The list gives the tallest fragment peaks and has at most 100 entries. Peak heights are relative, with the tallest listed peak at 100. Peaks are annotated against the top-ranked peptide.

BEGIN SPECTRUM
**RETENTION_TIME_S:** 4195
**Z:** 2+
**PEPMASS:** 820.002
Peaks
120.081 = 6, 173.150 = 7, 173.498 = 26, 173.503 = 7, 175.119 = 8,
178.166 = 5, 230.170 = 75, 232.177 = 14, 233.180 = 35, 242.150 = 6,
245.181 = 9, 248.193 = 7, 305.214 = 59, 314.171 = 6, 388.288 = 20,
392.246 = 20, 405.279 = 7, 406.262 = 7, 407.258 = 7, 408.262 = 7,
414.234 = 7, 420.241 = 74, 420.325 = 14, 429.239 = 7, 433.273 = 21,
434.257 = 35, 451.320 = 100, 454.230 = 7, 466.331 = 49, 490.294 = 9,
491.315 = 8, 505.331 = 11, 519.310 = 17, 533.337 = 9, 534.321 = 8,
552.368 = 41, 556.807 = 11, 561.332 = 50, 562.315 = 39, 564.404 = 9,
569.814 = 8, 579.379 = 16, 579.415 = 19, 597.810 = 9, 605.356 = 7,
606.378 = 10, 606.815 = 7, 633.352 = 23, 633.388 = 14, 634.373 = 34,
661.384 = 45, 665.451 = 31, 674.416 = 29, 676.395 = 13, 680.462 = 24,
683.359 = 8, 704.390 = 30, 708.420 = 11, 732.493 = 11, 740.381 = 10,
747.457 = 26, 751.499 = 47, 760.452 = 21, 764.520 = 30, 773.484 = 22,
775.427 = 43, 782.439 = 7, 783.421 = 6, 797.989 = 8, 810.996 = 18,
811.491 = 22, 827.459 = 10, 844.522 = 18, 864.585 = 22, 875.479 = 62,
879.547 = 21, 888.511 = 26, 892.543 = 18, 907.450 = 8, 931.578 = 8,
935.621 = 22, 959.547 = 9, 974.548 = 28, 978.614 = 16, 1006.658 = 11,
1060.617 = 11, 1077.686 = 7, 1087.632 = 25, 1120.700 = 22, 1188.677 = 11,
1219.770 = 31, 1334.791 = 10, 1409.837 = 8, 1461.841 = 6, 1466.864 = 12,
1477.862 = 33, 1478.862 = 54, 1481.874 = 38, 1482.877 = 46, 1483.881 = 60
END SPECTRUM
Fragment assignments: 451.320 y1 +K(+304.21); 552.368 y2 +T; 665.451 y3 +L; 764.520 y4 +V; 879.547 y5 +D; 978.614 y6 +V; 1077.686 y7 +V; 434.257 b1 +(+304.21)-E; 562.315 b2 +Q; 661.384 b3 +V; 760.452 b4 +V; 875.479 b5 +D; 974.548 b6 +V; 1087.632 b7 +L; 1188.677 b8 +T; 406.262 a1; 534.321 a2; 633.388 a3; 810.996 precursor-H2O²⁺; 811.491 precursor-NH3²⁺; 314.171 VVD internal; 305.214 cleaved tag
Assignment: (+304.21)-EQVVDVLTK(+304.21) 99%
Modified residues: a TMTpro tag on the N-terminus and a TMTpro tag on K9
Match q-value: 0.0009
From protein: NAD-capped RNA hydrolase NUDT12 (Nudt12, A6JR91)
Taxon: Rattus norvegicus
Neutral mass: 1637.989 Da
Order not shown by the fragments: none
Probable co-eluting peptide: (+304.21)-SLEIAIEQK(+304.21)/2 at m/z 820.00, with 505.331 b2; 579.379 y2; 634.373 b3; 708.420 y3; 747.457 b4; 892.543 y5; 931.578 b6; 1060.617 b7

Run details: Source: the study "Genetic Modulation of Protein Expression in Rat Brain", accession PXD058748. The sample material stems from Rattus norvegicus. Experimental condition: material: whole brain. The protein sample was treated with trypsin for digestion. For these measurements the instrument was Orbitrap Fusion and fragmentation was done by HCD.